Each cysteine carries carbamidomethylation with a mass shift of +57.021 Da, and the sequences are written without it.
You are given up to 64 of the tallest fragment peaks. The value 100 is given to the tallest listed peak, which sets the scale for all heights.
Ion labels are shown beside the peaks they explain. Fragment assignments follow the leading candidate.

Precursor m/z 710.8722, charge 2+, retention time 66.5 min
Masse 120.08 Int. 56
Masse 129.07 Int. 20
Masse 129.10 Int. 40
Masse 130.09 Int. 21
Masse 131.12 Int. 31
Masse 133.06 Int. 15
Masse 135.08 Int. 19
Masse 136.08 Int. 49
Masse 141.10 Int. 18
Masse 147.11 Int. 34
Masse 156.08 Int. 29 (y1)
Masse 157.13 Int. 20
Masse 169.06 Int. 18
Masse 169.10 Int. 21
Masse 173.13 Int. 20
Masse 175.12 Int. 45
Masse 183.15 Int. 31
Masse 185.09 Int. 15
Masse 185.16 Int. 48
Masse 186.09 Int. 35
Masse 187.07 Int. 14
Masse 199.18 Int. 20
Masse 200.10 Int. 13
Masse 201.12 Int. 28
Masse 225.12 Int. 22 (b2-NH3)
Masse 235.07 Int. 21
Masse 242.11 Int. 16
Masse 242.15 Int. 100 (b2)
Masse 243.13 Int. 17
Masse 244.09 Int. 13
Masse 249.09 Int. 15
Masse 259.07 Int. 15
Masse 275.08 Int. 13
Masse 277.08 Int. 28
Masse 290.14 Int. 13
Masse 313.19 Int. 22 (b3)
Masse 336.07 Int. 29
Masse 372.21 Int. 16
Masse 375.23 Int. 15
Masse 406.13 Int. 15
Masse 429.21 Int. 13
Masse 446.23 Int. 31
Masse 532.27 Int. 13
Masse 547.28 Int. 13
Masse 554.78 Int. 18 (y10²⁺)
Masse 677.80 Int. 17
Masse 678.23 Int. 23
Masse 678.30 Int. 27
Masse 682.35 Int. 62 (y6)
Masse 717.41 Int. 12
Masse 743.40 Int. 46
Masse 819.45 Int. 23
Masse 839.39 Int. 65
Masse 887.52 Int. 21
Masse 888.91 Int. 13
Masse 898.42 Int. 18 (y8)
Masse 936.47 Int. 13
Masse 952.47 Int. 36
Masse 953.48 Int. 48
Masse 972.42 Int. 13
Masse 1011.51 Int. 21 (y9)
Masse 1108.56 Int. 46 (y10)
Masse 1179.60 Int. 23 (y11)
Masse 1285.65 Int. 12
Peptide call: LQAPLSEPTLSQH (prob. 0.99)
Calculated mass: 1419.7358 Da
Error: -4.2 ppm
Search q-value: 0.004
From protein: Transmembrane protein 214 (TMEM214, Q6NUQ4)

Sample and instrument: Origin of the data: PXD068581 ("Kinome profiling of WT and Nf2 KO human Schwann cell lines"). Organism: Homo sapiens. The protease used was trypsin. These are HCD spectra acquired on Q Exactive HF.